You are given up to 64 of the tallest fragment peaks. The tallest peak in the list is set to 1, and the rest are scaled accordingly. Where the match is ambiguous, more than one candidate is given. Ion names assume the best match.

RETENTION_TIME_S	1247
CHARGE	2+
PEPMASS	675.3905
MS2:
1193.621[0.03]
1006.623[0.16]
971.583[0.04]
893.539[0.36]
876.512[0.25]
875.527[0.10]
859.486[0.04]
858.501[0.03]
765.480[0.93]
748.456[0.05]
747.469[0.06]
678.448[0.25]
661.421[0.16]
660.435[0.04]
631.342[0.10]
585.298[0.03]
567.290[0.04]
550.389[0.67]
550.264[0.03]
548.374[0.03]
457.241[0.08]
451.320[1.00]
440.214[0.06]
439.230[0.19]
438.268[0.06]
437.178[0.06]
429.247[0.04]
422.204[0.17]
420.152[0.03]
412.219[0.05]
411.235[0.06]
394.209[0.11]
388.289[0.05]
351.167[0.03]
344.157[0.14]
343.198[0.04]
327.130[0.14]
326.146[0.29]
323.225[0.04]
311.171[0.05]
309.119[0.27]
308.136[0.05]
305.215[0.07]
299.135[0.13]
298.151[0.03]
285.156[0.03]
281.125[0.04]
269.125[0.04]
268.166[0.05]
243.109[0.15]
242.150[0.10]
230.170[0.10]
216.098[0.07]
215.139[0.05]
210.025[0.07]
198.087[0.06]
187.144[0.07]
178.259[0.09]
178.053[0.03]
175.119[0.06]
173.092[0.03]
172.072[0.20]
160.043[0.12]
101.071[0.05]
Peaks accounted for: 451.320: y1 +K(tmtpro); 550.389: y2 +V; 678.448: y3 +Q; 765.480: y4 +S; 893.539: y5 +Q; 1006.623: y6 +L; 172.072: b2 +GN; 243.109: b3 +A; 344.157: b4 +T; 457.241: b5 +L; 585.298: b6 +Q; 660.435: y3-H2O; 661.421: y3-NH3; 747.469: y4-H2O; 748.456: y4-NH3; 875.527: y5-H2O; 876.512: y5-NH3; 438.268: y5-H2O++; 326.146: b4-H2O; 327.130: b4-NH3; 439.230: b5-H2O; 440.214: b5-NH3; 567.290: b6-H2O; 429.247: a5; 173.092: AT internal; 187.144: TL-CO internal; 198.087: QS-H2O internal; 215.139: TL internal; 216.098: QS internal; 242.150: LQ internal; 343.198: TLQ internal; 101.071: imm(Q); 305.215: tag ion
Sequence: GNATLQSQVK(tmtpro)
Posterior probability: 99%
Formula: C51[13C]7H101N15[15N]2O19
Calculated mass: 1348.7635 Da
Share of listed intensity explained: 74%
Bonds covered: 8 of 9
Source protein: Nebulette (Nebl, Q0II04)
Species: Mus musculus

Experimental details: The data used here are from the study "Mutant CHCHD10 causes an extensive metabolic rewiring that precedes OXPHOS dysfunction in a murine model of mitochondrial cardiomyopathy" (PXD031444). Species sampled: Mus musculus. Sample conditions: material: heart. Protease for the digest: trypsin. The fragmentation method was HCD, and the measurements were made on Orbitrap Fusion Lumos.